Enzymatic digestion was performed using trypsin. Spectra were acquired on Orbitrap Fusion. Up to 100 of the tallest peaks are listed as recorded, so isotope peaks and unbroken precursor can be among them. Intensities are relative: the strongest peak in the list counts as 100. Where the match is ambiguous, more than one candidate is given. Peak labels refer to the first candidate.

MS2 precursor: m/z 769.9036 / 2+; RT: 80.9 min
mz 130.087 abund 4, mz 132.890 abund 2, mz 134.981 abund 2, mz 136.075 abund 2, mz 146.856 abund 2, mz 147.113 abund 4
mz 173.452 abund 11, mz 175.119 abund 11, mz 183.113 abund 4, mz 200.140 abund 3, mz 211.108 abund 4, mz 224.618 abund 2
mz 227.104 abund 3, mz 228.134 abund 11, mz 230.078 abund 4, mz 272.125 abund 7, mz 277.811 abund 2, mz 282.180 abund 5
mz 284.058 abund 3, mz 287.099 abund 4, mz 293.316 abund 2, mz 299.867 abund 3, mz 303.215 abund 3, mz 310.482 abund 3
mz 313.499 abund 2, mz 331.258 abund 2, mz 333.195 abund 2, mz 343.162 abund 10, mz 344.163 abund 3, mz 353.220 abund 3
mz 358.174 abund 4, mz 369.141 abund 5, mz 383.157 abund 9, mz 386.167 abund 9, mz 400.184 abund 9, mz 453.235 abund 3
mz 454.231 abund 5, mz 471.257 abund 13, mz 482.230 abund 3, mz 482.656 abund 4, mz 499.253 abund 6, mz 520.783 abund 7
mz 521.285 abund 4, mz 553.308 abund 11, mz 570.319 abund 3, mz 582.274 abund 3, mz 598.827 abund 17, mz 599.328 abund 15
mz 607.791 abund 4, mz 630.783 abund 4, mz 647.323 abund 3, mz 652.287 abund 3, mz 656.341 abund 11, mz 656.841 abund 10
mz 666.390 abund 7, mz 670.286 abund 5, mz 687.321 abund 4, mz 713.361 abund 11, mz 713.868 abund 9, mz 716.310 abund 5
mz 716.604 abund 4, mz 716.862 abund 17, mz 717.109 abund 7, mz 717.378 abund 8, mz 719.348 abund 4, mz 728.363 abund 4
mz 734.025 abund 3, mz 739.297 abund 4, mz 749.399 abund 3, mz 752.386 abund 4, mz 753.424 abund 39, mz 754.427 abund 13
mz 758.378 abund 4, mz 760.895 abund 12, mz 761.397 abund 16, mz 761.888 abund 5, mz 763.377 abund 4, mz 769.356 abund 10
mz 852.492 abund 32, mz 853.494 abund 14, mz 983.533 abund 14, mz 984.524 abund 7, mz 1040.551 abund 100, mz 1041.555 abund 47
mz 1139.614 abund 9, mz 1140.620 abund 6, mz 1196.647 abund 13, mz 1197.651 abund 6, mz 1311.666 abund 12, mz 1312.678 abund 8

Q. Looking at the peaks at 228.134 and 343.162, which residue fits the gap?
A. The gap is 115.028, which matches aspartate (D), residue mass 115.027.

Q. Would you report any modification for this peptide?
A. No, none.

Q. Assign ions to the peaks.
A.
136.075 immonium Y
175.119 y1
200.140 a2
211.108 b2-NH3
228.134 b2
230.078 int ND
272.125 int DGV
287.099 int NDG
303.215 y2
343.162 b3
344.163 b3 isotope
383.157 b4-NH3
386.167 int NDGV
400.184 b4
471.257 a5
482.230 b5-NH3
499.253 b5
520.783 y9++
521.285 y9++ isotope
553.308 y4
570.319 y10++
598.827 y11++
599.328 y11++ isotope
656.341 y12++
656.841 y12++ isotope
666.390 y5
670.286 b7-NH3
687.321 b7
713.361 y13++
713.868 y13++ isotope
753.424 y6
754.427 y6 isotope
760.895 precursor-H2O++
761.397 precursor-NH3++
852.492 y7
853.494 y7 isotope
983.533 y8
1040.551 y9
1041.555 y9 isotope
1139.614 y10
1140.620 y10 isotope
1196.647 y11
1197.651 y11 isotope
1311.666 y12
1312.678 y12 isotope

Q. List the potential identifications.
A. LNDGVGMVSLSYKR
Reliability: 99%